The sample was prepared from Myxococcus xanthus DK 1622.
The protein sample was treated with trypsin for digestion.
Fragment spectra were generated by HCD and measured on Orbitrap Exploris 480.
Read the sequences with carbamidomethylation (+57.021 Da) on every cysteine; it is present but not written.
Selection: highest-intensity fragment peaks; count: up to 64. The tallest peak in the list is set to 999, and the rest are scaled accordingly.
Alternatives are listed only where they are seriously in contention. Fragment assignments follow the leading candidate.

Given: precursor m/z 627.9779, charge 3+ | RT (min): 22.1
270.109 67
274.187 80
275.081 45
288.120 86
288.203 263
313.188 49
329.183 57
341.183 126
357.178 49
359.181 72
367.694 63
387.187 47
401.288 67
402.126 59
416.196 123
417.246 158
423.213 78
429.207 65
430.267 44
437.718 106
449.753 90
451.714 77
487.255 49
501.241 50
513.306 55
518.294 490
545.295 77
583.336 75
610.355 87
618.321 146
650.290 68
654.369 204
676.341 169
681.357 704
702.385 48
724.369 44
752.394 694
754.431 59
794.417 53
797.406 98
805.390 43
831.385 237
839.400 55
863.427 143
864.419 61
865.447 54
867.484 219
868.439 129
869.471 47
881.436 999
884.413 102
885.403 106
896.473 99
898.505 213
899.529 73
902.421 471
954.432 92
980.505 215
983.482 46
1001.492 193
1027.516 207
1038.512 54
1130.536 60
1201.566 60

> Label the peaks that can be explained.
288.203	y2 +LR
417.246	y3 +E
518.294	y4 +T
681.357	y5 +Y
341.183	y5^2
752.394	y6 +A
881.436	y7 +E
980.505	y8 +V
430.267	b4
545.295	b5 +N(deam)
831.385	b8 +GND
416.196	b8^2
902.421	b9 +A
451.714	b9^2
1001.492	b10 +V
1130.536	b11 +E
1201.566	b12 +A
367.694	y6-H2O^2
863.427	y7-H2O
884.413	b9-H2O
885.403	b9-NH3
983.482	b10-H2O
387.187	int. TIN(deam)G
402.126	int. N(deam)GND

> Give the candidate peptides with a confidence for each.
{"SKTIN(deam)GNDAVEAYTELR": "strong, 95%"}

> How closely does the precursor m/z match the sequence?
Calculation gives m/z 627.9778, hence an error of +0.2 ppm.

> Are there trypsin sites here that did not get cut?
1 left uncut: after K2.